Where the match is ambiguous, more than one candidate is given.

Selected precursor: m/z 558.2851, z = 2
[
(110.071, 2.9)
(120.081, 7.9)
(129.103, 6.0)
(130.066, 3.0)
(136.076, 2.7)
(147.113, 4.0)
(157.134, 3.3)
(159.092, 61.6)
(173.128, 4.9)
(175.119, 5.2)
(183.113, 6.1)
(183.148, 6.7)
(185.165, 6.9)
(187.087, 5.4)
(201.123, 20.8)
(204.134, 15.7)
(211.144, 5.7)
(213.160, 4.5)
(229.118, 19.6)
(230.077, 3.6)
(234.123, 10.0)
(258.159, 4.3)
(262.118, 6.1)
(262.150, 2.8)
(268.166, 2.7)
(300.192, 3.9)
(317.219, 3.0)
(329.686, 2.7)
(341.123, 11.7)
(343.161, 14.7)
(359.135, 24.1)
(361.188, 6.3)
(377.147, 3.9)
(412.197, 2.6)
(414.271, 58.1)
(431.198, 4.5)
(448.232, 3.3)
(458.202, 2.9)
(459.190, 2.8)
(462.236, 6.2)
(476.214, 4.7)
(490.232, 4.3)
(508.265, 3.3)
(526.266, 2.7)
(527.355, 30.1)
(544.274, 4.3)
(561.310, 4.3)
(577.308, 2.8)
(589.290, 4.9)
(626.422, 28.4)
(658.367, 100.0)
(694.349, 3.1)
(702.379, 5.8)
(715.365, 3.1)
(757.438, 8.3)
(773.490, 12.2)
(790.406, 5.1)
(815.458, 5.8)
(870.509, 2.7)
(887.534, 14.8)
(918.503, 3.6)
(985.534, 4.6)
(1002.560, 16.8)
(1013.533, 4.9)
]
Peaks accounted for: imm W = 159.092; y1 = 175.119; y2 = 262.150; y5²⁺ = 329.686; b3-H2O = 341.123; b3 = 359.135; y3-NH3 = 431.198; y3 = 448.232; b4 = 458.202; y4 = 561.310; y5 = 658.367; y6 = 757.438
Rank 1: GDWVPLWSR
Posterior probability: 99%
Molecular formula: C53H74N14O13; Monoisotopic mass: 1114.5560 Da; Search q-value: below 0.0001; Neutral mass: 1114.556 Da
Looks chimeric with: LDNFVLPIGK (2+), giving y1 = 147.113; y2 = 204.134; b2 = 229.118; y3 = 317.219; b3 = 343.161; y4 = 414.271; b4 = 490.232; y5 = 527.355; y6 = 626.422; b6 = 702.379; y7 = 773.490; y8 = 887.534; y9 = 1002.560

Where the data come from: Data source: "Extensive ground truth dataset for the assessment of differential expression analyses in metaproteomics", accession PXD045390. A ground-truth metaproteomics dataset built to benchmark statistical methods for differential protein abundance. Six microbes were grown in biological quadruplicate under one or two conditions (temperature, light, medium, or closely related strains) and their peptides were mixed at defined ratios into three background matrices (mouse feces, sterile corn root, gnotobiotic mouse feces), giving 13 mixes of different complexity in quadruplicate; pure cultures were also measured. The protease used was trypsin. These are HCD spectra acquired on Orbitrap Exploris 480.